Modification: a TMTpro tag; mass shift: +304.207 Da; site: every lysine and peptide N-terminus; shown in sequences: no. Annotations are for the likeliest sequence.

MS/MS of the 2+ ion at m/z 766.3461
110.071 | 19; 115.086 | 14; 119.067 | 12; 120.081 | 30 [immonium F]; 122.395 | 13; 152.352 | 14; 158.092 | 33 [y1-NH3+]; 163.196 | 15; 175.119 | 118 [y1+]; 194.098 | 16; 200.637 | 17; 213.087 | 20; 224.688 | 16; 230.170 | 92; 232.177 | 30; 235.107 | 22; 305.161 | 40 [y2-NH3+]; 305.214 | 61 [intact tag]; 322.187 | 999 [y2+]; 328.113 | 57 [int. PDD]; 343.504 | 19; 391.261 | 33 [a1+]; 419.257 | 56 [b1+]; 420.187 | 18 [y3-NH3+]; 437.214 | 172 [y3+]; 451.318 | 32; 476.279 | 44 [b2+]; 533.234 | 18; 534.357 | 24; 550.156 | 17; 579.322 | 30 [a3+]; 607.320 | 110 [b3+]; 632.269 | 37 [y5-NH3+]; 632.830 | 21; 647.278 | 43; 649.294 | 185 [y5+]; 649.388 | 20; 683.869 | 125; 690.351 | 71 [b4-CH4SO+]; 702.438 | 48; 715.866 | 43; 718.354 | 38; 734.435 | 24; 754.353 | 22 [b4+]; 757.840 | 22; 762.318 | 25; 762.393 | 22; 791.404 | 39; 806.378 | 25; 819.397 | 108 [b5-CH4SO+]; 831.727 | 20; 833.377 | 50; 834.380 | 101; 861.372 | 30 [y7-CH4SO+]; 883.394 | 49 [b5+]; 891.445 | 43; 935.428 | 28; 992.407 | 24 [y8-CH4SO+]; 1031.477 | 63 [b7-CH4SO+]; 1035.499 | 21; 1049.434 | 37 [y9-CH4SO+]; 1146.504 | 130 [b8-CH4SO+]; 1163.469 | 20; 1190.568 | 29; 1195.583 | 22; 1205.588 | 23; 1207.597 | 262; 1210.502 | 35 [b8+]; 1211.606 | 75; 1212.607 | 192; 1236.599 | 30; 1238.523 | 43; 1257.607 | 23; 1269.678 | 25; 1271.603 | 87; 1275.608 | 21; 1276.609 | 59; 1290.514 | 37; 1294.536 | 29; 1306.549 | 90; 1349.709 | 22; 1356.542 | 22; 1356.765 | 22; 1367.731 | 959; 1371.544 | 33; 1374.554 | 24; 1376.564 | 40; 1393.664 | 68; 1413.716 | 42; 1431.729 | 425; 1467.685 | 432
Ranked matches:
1. NGMM(ox)EPDDFR [0.95]
PTMs: oxidation on M4 | Calculated mass: 1530.6768 Da | Precursor mass error: +0.6 ppm | Intensity explained: 37% | From protein: Alpha-actinin-3 (Actn3, O88990) | Precursor neutral mass: 1530.678 Da | Order not fixed by the main ion series: P6-D7

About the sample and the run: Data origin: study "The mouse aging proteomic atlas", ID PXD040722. organism=Mus musculus. Sample details: strain: C57BL/6J; genotype: wild type; mixed in run: ages 6, 15, 24 and 30 months. Enzyme used for proteolysis: trypsin. Data were collected on Orbitrap Fusion Lumos.